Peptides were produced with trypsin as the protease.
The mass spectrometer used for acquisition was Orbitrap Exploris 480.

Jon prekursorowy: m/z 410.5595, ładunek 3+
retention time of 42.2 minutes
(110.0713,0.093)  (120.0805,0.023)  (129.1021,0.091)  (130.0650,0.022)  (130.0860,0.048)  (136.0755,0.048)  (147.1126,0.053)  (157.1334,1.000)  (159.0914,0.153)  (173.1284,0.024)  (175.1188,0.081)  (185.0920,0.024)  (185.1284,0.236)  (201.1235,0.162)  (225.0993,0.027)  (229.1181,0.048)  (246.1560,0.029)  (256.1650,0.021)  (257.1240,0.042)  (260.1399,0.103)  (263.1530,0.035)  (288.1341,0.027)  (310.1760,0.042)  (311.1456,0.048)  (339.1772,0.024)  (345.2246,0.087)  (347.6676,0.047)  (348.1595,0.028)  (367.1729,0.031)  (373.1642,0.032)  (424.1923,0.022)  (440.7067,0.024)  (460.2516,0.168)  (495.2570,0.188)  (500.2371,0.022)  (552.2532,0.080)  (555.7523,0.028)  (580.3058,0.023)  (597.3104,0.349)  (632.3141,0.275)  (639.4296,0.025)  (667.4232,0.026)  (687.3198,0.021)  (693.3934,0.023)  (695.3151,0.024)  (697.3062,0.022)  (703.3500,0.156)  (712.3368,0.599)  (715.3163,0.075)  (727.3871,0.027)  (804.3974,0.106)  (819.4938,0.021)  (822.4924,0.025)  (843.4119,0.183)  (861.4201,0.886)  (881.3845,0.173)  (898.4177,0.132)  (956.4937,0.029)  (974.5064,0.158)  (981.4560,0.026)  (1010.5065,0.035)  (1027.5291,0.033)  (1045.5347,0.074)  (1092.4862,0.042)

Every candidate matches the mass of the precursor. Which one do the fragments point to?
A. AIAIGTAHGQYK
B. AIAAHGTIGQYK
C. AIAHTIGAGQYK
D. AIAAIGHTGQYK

A fits best. b and y ions matched to peaks: 11 for A, 7 for B, 7 for C and 7 for D.

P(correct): 99%
Peak annotations: [(147.1126, "y1"), (310.1760, "y2"), (495.2570, "y4"), (632.3141, "y5"), (703.3500, "y6"), (804.3974, "y7"), (861.4201, "y8"), (974.5064, "y9"), (1045.5347, "y10"), (185.1284, "b2"), (256.1650, "b3"), (129.1021, "y1-H2O"), (130.0860, "y1-NH3"), (843.4119, "y8-H2O"), (956.4937, "y9-H2O"), (1027.5291, "y10-H2O"), (157.1334, "a2"), (367.1729, "internal GTAH"), (110.0713, "immonium H"), (136.0755, "immonium Y")]